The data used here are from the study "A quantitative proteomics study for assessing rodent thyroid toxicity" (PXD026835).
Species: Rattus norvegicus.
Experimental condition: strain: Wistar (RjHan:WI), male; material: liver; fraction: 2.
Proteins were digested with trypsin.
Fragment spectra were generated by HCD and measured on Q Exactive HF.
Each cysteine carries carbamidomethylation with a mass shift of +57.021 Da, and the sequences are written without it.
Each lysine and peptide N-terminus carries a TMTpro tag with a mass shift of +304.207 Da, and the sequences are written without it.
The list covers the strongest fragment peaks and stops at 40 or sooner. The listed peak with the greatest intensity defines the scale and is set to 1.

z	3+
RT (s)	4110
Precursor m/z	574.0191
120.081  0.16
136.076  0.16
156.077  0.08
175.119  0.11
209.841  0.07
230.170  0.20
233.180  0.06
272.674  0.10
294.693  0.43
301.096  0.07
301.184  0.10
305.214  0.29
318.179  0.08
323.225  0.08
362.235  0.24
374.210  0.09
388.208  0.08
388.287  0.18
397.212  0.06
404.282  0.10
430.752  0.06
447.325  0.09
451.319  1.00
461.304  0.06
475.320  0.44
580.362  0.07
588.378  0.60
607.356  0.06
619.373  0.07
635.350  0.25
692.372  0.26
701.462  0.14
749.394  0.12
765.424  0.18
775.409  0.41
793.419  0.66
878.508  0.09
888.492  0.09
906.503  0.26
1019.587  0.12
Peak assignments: 294.693 y2(2+); 305.214 cleaved tag; 362.235 b1; 447.325 a2; 451.319 y1; 475.320 b2; 588.378 y2; 607.356 a3; 635.350 b3; 692.372 b4; 701.462 y3; 765.424 a5; 775.409 b5-18; 793.419 b5; 878.508 a6; 888.492 b6-18; 906.503 b6; 1019.587 b7
Peptide call: GLCGTILIHK [99%]
Formula: C65[13C]14H136N16[15N]4O19S
Theoretical neutral mass: 1719.0362 Da
Matched intensity: 72%
Protein's organism: Rattus norvegicus
Precursor neutral mass: 1719.035 Da